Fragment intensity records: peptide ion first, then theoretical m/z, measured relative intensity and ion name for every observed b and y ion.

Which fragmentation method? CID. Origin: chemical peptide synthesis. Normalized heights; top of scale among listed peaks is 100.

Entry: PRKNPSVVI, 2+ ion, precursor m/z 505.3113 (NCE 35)
231.170; 7 "y2+"
254.161; 3 "b2+"
340.696; 2 "b6++"
382.256; 9 "b3+"
390.230; 47 "b7++"
417.271; 6 "y4+"
439.764; 100 "b8++"
496.299; 21 "b4+"
514.324; 1 "y5+"
593.352; 1 "b5+"
680.384; 2 "b6+"
779.452; 17 "b7+"
878.521; 1 "b8+"

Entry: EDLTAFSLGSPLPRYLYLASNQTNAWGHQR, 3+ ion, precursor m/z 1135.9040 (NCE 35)
440.236; 4 "y3+"
459.209; 1 "b4+"
485.236; 3 "y8++"
497.258; 15 "y4+"
530.246; 3 "b5+"
606.287; 2 "y10++"
649.803; 6 "y11++"
677.314; 7 "b6+"
683.337; 20 "y5+"
685.321; 8 "y12++"
741.863; 7 "y13++"
742.891; 4 "b14++"
754.374; 12 "y6+"
764.346; 6 "b7+"
823.395; 6 "y14++"
824.422; 5 "b15++"
868.417; 17 "y7+"
877.430; 7 "b8+"
879.937; 3 "y15++"
880.965; 3 "b16++"
934.452; 6 "b9+"
961.469; 5 "y16++"
962.496; 6 "b17++"
969.465; 25 "y8+"
1019.038; 4 "b18++"
1021.484; 4 "b10+"
1039.519; 1 "y17++"
1054.557; 39 "b19++"
1088.046; 32 "y18++"
1097.524; 15 "y9+"
1118.536; 30 "b11+"
1144.588; 2 "y19++"
1193.114; 55 "y20++"
1211.566; 18 "y10+"
1219.124; 7 "b22++"
1231.620; 6 "b12+"
1236.630; 33 "y21++"
1265.141; 100 "y22++"
1269.647; 2 "b23++"
1298.599; 20 "y11+"
1321.683; 31 "y23++"
1326.669; 3 "b24++"
1328.673; 3 "b13+"
1362.187; 7 "b25++"
1365.199; 71 "y24++"
1369.636; 16 "y12+"
1438.733; 51 "y25++"
1455.227; 4 "b26++"
1474.252; 33 "y26++"
1482.720; 6 "y13+"
1483.738; 9 "b27++"
1484.774; 8 "b14+"
1524.776; 3 "y27++"
1552.267; 4 "b28++"
1581.318; 3 "y28++"
1616.297; 9 "b29++"
1645.783; 4 "y14+"
1647.838; 3 "b15+"
1760.922; 4 "b16+"
1923.985; 2 "b17+"

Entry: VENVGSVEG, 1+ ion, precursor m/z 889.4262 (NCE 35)
343.161; 5 "b3+"
442.230; 11 "b4+"
448.204; 4 "y5+"
499.251; 5 "b5+"
547.272; 15 "y6+"
586.283; 15 "b6+"
661.315; 20 "y7+"
685.352; 76 "b7+"
790.358; 1 "y8+"
814.394; 100 "b8+"

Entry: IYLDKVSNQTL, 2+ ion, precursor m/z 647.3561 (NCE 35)
233.150; 9 "y2+"
277.155; 42 "b2+"
361.208; 5 "y3+"
390.239; 12 "b3+"
475.251; 20 "y4+"
505.266; 16 "b4+"
509.282; 25 "y9++"
531.285; 5 "b9++"
562.283; 25 "y5+"
581.809; 42 "b10++"
590.814; 17 "y10++"
633.361; 17 "b5+"
661.352; 17 "y6+"
732.429; 39 "b6+"
789.446; 17 "y7+"
819.461; 41 "b7+"
904.473; 47 "y8+"
933.504; 13 "b8+"
1017.557; 100 "y9+"
1061.563; 22 "b9+"
1180.621; 4 "y10+"

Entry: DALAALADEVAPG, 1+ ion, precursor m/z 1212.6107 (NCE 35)
626.351; 3 "b7+"
741.378; 3 "b8+"
870.420; 7 "b9+"
969.489; 41 "b10+"
1040.526; 100 "b11+"
1137.579; 3 "b12+"

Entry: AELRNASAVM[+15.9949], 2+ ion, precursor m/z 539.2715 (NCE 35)
166.053; 25 "y1+"
201.087; 3 "b2+"
265.122; 27 "y2+"
336.159; 8 "y3+"
407.214; 3 "b8++"
423.191; 11 "y4+"
439.232; 2 "y8++"
456.749; 10 "b9++"
470.272; 4 "b4+"
494.228; 2 "y5+"
584.315; 2 "b5+"
608.271; 2 "y6+"
655.352; 15 "b6+"
742.384; 15 "b7+"
764.372; 3 "y7+"
813.421; 44 "b8+"
877.456; 5 "y8+"
912.490; 100 "b9+"